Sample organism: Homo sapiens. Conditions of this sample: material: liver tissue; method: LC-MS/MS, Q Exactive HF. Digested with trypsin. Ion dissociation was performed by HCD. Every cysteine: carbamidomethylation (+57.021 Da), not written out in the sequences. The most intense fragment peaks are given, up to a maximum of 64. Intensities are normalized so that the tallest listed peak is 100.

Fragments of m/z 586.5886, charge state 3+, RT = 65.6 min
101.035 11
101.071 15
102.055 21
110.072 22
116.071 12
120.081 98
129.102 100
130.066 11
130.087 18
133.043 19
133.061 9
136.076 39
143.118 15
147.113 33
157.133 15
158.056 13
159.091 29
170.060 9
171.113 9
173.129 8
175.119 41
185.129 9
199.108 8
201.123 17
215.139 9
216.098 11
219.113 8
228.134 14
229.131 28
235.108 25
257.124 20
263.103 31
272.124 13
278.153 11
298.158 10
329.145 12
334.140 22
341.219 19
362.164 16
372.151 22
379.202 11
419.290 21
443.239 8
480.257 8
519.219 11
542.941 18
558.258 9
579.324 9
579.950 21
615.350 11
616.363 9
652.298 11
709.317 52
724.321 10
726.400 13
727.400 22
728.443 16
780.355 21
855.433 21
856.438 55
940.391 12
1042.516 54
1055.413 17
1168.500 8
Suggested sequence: [+43.0058]-GGVDFALDCAGGSETMK
Estimated confidence: very high
PTMs: carbamylation on the N-terminus | Chemical formula: C71H112N20O28S2 | Matched intensity: 44% | Bond coverage: 14 of 16 | From protein: All-trans-retinol dehydrogenase [NAD(+)] ADH4 (ADH4, P08319) | Protein positions: 266-282 | Protein's organism: Homo sapiens | Neutral mass: 1756.744 Da | Residues whose order the peaks leave open: G12-E14
Assignments: 129.102 -> y1-H2O | 120.081 -> imm F | 709.317 -> y7 | 147.113 -> y1 | 229.131 -> a3 | 334.140 -> int(DFA) | 372.151 -> b4 | 102.055 -> imm E | 780.355 -> y8 | 257.124 -> b3 | 133.043 -> imm C(cam) | 130.087 -> y1-NH3 | 1055.413 -> y10 | 158.056 -> b2 | 272.124 -> int(GVD) | 940.391 -> y9 | 101.035 -> b1 | 652.298 -> y6 | 379.202 -> y3 | 278.153 -> y2 | 519.219 -> b5 | 1168.500 -> y11